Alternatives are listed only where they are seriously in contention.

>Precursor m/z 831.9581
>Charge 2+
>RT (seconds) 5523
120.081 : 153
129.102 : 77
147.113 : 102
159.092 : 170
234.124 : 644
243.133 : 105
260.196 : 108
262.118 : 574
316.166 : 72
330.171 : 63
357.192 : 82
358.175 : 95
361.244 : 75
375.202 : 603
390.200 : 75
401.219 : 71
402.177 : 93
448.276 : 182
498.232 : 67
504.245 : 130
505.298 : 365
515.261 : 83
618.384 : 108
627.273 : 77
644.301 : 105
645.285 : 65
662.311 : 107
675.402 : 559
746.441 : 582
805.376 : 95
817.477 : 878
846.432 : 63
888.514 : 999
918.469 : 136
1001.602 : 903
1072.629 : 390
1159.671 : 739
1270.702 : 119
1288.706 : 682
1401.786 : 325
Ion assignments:
- 120.081: immonium F
- 129.102: y1-H2O
- 147.113: y1
- 234.124: a2
- 243.133: internal LE
- 260.196: y2
- 262.118: b2
- 357.192: b3-H2O
- 358.175: b3-NH3
- 361.244: y3
- 375.202: b3
- 390.200: internal FLE
- 448.276: y4
- 504.245: b4
- 505.298: y5
- 618.384: y6
- 644.301: b6-H2O
- 645.285: b6-NH3
- 662.311: b6
- 675.402: y7
- 746.441: y8
- 817.477: y9
- 846.432: b8
- 888.514: y10
- 1001.602: y11
- 1072.629: y12
- 1159.671: y13
- 1270.702: y14-H2O
- 1288.706: y14
- 1401.786: y15
Potential peptides:
- NFLESALAAAGIGSTLK - 99%
Error: +1.7 ppm; Explained intensity: 92%; Bond coverage: 15 of 16; Protein: Uncharacterized protein (SMACR_04299, A0A8S9A4A4); Protein positions: 109-125; Neutral mass: 1661.902 Da

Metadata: Sample species: Sordaria macrospora. Experimental condition: strain: R19027 (wild type); genotype: wild type; genome: PRJNA391581; material: mycelium; time: 7 days; medium: BMM liquid medium; method: trypsin digestion, pH 8. Proteolysis was carried out with trypsin.